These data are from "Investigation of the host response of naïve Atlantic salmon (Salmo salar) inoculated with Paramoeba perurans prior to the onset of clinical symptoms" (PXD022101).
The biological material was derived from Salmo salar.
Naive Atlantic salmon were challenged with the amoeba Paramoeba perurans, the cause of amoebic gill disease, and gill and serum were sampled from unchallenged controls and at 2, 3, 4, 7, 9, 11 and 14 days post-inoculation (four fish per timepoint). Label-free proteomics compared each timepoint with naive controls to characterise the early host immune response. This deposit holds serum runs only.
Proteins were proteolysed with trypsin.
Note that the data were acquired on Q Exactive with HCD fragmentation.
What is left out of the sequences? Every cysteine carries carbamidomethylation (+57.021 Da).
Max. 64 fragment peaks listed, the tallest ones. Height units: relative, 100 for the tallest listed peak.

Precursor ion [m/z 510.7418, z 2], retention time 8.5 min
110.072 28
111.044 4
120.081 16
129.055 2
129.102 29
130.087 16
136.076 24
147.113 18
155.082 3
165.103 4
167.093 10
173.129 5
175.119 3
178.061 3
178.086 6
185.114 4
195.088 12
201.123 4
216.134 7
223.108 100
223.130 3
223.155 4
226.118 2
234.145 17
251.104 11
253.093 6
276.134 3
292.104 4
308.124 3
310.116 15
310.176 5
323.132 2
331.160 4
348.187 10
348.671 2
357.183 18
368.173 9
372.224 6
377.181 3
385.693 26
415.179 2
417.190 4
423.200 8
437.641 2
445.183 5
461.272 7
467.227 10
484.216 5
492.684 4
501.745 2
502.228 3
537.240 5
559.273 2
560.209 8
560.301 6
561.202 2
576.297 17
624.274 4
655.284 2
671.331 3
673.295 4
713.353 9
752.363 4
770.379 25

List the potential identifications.
SYGHDINSK
ID confidence: 0.99

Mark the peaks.
a2 (223.108) | y1-H2O (129.102) | immonium H (110.072) | y7^2+ (385.693) | y7 (770.379) | immonium Y (136.076) | y6^2+ (357.183) | y1 (147.113) | y5 (576.297) | y2 (234.145) | y1-NH3 (130.087) | internal-GHD (310.116) | internal-GH (195.088) | b2 (251.104) | y8^2+ (467.227) | y3 (348.187) | internal-GH-CO (167.093) | y6 (713.353) | internal-GHDI (423.200) | b5 (560.209) | y4 (461.272) | y2-H2O (216.134) | internal-HD (253.093) | b4 (445.183) | y3-NH3 (331.160) | b6 (673.295) | y7-H2O (752.363) | a4 (417.190) | b3 (308.124) | precursor-NH3^2+ (502.228) | y7-NH3^2+ (377.181) | y6-NH3^2+ (348.671) | y5-NH3 (559.273) | b6-H2O (655.284)

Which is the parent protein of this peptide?
Multiple inositol polyphosphate phosphatase 1 (LOC106577007, A0A1S3N460), residues 313 to 321.

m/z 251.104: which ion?
For m/z 251.104, the assignment is b2: the first 2 residues (SY), charge 1+.

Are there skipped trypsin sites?
None were missed.

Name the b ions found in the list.
b2, b3, b4, b5 and b6.